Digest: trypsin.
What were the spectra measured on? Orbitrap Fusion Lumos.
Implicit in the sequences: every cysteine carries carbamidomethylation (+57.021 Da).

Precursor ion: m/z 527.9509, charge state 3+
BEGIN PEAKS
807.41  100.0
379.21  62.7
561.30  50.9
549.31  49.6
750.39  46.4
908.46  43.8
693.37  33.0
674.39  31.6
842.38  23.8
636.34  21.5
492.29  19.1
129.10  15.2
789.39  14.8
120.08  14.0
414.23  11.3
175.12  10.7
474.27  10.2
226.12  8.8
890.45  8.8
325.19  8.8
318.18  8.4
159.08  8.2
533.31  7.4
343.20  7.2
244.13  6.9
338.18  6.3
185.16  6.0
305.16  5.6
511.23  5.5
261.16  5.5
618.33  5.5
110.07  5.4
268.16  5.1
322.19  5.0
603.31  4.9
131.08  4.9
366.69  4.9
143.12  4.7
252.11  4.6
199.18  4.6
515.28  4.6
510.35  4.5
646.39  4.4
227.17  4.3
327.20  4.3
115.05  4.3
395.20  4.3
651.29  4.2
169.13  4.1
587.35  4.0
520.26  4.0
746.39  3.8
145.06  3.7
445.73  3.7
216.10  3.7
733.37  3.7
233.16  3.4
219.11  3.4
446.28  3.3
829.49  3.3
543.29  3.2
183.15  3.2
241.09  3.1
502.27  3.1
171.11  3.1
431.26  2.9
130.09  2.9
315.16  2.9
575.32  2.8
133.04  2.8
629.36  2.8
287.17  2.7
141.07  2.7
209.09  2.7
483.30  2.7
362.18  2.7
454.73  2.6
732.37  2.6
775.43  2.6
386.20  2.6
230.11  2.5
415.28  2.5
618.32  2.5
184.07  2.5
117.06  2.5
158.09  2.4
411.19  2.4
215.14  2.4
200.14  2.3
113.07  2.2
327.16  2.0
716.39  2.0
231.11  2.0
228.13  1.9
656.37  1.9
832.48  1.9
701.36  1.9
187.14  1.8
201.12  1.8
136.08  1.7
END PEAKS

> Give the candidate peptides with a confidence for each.
DKVAFITGGGSGIGFR
Match probability: 99%

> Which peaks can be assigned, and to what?
175.12 [y1], 322.19 [y2], 379.21 [y3], 492.29 [y4], 549.31 [y5], 636.34 [y6], 693.37 [y7], 750.39 [y8], 807.41 [y9], 908.46 [y10], 454.73 [y10^2], 244.13 [b2], 343.20 [b3], 561.30 [b5], 674.39 [b6], 775.43 [b7], 158.09 [y1-NH3], 305.16 [y2-NH3], 362.18 [y3-NH3], 618.33 [y6-H2O], 338.18 [y7-H2O^2], 732.37 [y8-H2O], 366.69 [y8-H2O^2], 789.39 [y9-H2O], 395.20 [y9-H2O^2], 890.45 [y10-H2O], 502.27 [y11-H2O^2], 226.12 [b2-H2O], 325.19 [b3-H2O], 543.29 [b5-H2O], 533.31 [a5], 646.39 [a6], 115.05 [int. GG], 117.06 [int. GS-CO], 131.08 [int. TG-CO], 141.07 [int. TG-H2O], 143.12 [int. VA-CO], 145.06 [int. GS], 159.08 [int. TG], 171.11 [int. VA], 187.14 [int. IT-CO], 215.14 [int. IT], 216.10 [int. TGG], 219.11 [int. AF], 228.13 [int. GIG], 315.16 [int. GSGI], 318.18 [int. VAF], 431.26 [int. VAFI], 446.28 [int. KVAF], 120.08 [imm. F]

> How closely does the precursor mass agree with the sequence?
With a calculated m/z of 527.9510, the error comes to -0.1 ppm.